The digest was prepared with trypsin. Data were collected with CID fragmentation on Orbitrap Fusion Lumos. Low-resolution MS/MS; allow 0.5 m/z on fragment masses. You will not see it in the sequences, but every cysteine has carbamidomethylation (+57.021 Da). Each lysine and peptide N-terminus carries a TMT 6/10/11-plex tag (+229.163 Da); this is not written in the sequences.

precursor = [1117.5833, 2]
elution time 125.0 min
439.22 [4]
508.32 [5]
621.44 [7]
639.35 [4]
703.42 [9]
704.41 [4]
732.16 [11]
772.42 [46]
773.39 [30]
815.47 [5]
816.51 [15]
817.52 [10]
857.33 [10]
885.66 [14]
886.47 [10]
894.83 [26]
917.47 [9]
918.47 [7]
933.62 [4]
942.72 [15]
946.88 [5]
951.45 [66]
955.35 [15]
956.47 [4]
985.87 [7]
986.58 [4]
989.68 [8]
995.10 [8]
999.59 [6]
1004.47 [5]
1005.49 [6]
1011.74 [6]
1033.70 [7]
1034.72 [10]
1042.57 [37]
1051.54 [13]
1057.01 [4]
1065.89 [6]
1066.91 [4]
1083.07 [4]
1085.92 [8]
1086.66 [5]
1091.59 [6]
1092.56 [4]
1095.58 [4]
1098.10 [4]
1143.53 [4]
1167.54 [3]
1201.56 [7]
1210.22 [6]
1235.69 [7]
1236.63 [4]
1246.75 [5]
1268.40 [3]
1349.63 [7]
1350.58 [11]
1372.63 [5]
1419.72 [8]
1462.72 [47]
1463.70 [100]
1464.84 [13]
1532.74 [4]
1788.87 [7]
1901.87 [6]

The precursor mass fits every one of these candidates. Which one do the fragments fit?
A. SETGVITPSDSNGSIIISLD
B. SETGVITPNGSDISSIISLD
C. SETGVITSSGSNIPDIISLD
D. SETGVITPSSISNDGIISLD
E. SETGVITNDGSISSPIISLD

Candidate C, SETGVITSSGSNIPDIISLD.

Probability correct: 99%
Peak labels:
703.42	b(5)
704.41	b(5) 13C
772.42	y(7)
816.51	b(6)
817.52	b(6) 13C
885.66	y(8)
886.47	y(8) 13C
917.47	b(7)
986.58	b(8)-18
999.59	y(9)
1004.47	b(8)
1086.66	y(10)
1091.59	b(9)
1092.56	b(9) 13C
1143.53	y(11)
1235.69	b(11)
1236.63	b(11) 13C
1349.63	b(12)
1462.72	b(13)
1788.87	y(18)